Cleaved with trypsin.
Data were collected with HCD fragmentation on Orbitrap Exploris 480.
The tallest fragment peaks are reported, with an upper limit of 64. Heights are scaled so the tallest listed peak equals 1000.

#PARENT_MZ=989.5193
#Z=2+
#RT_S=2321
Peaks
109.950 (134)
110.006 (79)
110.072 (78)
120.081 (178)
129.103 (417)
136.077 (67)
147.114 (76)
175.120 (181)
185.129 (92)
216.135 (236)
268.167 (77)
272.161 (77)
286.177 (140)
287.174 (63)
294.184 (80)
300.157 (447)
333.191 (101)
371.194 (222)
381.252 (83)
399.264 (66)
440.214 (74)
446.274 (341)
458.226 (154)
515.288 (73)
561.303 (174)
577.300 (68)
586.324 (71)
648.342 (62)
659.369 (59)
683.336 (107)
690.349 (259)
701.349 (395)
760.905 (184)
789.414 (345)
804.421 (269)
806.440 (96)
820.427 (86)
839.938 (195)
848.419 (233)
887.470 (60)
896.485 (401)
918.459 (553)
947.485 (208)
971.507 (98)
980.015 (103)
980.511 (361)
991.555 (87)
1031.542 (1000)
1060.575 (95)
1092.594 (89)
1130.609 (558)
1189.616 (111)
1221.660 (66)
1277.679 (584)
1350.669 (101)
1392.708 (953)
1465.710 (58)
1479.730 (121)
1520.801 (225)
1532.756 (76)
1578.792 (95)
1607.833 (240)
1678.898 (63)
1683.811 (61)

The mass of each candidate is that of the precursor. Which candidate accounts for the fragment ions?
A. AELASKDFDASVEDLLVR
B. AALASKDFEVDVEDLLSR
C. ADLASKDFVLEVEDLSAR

C = ADLASKDFVLEVEDLSAR. Matches (b and y ions) = 1 for A, 3 for B and 27 for C.

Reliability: very high
Fragment assignments:
mz,ion
120.081,immonium F
175.120,y1
216.135,int. SK
272.161,a3
287.174,int. ASK
300.157,b3
333.191,y3
371.194,b4
440.214,b5-18
446.274,y4
458.226,b5
561.303,y5
586.324,b6
683.336,b7-18
690.349,y6
701.349,b7
760.905,y13^2+
789.414,y7
804.421,y14^2+
820.427,a8
839.938,y15^2+
848.419,b8
887.470,y16-18^2+
896.485,y16^2+
918.459,y8
947.485,b9
980.511,precursor-18^2+
1031.542,y9
1060.575,b10
1130.609,y10
1189.616,b11
1277.679,y11
1392.708,y12
1520.801,y13
1532.756,b14
1607.833,y14
Probable second peptide in the scan: ALTIVEEETGKFGQWLR, 2+, precursor 989.03. Ions: b2 185.129, b3 286.177, b4 399.264, y5 659.369, y6 806.440, y8 991.555, y9 1092.594, y12 1479.730, y13 1578.792